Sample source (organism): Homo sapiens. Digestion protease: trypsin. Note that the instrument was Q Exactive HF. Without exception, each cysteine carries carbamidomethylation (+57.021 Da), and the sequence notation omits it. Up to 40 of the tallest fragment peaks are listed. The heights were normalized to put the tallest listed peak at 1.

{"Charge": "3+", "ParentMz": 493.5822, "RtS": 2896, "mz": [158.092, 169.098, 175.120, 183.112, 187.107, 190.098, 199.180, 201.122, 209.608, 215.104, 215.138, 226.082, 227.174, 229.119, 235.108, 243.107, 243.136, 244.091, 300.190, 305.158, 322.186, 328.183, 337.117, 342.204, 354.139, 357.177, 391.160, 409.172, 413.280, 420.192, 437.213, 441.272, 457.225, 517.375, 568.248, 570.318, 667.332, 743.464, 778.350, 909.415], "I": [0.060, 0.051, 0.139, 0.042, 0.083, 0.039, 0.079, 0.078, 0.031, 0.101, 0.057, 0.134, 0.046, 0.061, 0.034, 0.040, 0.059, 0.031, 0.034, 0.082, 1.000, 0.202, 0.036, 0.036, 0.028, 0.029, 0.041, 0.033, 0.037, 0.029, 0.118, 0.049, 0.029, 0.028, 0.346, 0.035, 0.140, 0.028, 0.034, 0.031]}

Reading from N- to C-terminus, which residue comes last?
Arginine, R.

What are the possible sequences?
VDIIENQVMDFR, probability 0.99

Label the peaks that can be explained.
158.09	y(1)-NH3
175.12	y(1)
187.11	a(2)
199.18	internal-II-CO
201.12	internal-DI-CO
215.10	b(2)
215.14	internal-IE-CO
226.08	internal-EN-H2O
227.17	internal-II
229.12	internal-DI
243.11	internal-NQ
243.14	internal-IE
244.09	internal-EN
300.19	a(3)
305.16	y(2)-NH3
322.19	y(2)
328.18	b(3)
342.20	internal-DII
357.18	internal-IEN
420.19	y(3)-NH3
437.21	y(3)
441.27	b(4)
568.25	y(4)
570.32	b(5)
667.33	y(5)
778.35	y(6)-NH3
909.42	y(7)

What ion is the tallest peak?
m/z 322.186 is due to y(2), that is, the last 2 residues (FR), charge 1+.

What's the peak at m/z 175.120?
m/z 175.120 is labelled y(1), which refers to the last residue (R), charge 1+.

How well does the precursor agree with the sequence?
Using the theoretical m/z of 493.5818, one obtains an error of +0.8 ppm.

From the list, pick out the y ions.
y1, y2, y3, y4, y5 and y7.